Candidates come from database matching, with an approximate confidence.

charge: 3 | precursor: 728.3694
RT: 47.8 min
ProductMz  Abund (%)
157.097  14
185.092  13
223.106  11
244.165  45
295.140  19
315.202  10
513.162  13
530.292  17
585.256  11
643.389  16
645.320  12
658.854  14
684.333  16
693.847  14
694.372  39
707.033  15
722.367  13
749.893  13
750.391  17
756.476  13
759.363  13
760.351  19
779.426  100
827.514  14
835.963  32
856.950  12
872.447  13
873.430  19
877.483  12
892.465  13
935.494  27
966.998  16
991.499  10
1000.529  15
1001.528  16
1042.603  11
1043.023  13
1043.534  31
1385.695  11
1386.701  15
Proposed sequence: YSDM(ox)IVAAIQAEKNRAGSSR, 0.90
PTMs: oxidation on M4
Chemical formula: C90H151N29O32S
Calculated mass: 2182.0801 Da
Precursor error: +2.9 ppm
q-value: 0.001
Peak identities: 223.106 [a2], 513.162 [b4], 658.854 [y12^2], 694.372 [y13^2], 707.033 [precursor-64^3], 722.367 [precursor-18^3], 779.426 [y15^2], 835.963 [y16^2], 966.998 [y18^2]

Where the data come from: The sample was sourced from Mus musculus. Recorded for this sample: strain: NRAS-mutated mouse melanoma cells; material: cultured melanoma cells; medium: HAM F-12 with 10% fetal bovine serum; extract: anti-ARAF immunoprecipitation, on-bead tryptic digest. The digesting enzyme was trypsin. Instrument: Q Exactive HF-X (fragmentation by HCD).